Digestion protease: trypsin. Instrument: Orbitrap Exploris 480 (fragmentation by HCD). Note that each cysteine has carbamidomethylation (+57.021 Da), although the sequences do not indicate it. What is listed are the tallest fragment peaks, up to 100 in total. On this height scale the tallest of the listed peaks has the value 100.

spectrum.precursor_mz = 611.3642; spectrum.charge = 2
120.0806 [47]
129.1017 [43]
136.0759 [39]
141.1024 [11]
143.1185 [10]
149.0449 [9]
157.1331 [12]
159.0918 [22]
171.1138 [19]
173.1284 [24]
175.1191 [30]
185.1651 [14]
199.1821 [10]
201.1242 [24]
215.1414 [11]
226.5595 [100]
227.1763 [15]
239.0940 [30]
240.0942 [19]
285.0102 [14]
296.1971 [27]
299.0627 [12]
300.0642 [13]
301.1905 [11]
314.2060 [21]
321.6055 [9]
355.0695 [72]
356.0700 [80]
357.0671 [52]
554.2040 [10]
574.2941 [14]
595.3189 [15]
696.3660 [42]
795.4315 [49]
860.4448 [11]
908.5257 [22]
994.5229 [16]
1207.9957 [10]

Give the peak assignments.
* 136.0759 = imm. Y
* 173.1284 = a2
* 175.1191 = y1
* 201.1242 = b2
* 296.1971 = b3-H2O
* 314.2060 = b3
* 595.3189 = y5
* 696.3660 = y6
* 795.4315 = y7
* 908.5257 = y8

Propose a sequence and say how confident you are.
{"LSLLVTGVTYR": "secure, 99%"}

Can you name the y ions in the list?
y1, y5, y6, y7 and y8.

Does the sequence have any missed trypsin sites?
Missed sites: 0.